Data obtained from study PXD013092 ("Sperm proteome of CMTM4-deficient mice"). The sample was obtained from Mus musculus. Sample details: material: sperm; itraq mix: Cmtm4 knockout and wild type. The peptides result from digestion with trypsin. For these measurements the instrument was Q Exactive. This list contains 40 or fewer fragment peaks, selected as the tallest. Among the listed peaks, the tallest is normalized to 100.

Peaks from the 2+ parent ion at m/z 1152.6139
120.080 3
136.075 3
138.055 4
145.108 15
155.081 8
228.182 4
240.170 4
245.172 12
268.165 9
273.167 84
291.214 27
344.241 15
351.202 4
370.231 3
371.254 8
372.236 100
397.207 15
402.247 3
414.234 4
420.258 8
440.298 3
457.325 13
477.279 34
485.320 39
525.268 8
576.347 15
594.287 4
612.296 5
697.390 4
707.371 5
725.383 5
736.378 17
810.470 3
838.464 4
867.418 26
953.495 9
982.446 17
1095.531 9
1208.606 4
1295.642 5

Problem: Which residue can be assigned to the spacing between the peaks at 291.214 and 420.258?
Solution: They sit 129.044 apart, and that matches glutamate (E) (residue mass 129.043).

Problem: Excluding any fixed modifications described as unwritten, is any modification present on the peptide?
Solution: Yes, the peptide carries an iTRAQ 4-plex tag on the N-terminus, carbamidomethylation on C14 and an iTRAQ 4-plex tag on K18.

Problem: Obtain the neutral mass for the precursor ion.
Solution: Neutral mass = 2 × (m/z − 1.00728) = 2303.213 Da.

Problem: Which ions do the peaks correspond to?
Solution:
291.214: y1 +K[iTRAQ4plex]
420.258: y2 +E
477.279: y3 +G
576.347: y4 +V
736.378: y5 +C[Carbamidomethyl]
867.418: y6 +M
982.446: y7 +D
1095.531: y8 +L
1208.606: y9 +L
1295.642: y10 +S
273.167: b1 +[iTRAQ4plex]-Q
372.236: b2 +V
485.320: b3 +I
402.247: y2-H2O
245.172: a1
344.241: a2
457.325: a3
155.081: internal PG
268.165: internal IPG
397.207: internal PGLE
525.268: internal PGLEQ
612.296: internal PGLEQS
145.108: whole tag

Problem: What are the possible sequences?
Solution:
1. [iTRAQ4plex]-QVIPGLEQSLLDMC[Carbamidomethyl]VGEK[iTRAQ4plex] (prob. 99%)

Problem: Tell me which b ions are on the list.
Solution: b1, b2 and b3.